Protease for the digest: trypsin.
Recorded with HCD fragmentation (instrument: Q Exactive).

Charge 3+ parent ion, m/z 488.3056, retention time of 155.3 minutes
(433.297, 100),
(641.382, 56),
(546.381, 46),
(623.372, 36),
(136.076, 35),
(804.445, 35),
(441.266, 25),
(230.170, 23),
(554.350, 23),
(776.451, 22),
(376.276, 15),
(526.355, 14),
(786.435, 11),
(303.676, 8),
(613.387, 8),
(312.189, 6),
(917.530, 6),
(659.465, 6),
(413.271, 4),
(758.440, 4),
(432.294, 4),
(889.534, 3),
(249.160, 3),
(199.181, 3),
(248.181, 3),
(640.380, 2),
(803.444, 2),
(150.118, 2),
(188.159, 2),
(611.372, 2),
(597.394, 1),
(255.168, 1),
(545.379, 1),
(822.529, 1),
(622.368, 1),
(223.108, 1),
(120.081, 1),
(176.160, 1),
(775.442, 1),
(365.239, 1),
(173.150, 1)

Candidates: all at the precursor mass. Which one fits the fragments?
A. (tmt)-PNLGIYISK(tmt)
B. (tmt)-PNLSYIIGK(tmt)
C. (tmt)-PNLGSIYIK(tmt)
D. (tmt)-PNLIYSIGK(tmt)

Choice B, (tmt)-PNLSYIIGK(tmt). b and y ions matched: 4 for A, 10 for B, 4 for C and 6 for D.

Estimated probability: 0.99
Marked peaks: immonium Y 136.076 | whole tag 230.170 | y1 376.276 | a2 413.271 | y2 433.297 | b2 441.266 | a3 526.355 | y3 546.381 | b3 554.350 | a4 613.387 | b4-H2O 623.372 | b4 641.382 | y4 659.465 | a5 776.451 | b5-H2O 786.435 | b5 804.445 | y5 822.529 | a6 889.534 | b6 917.530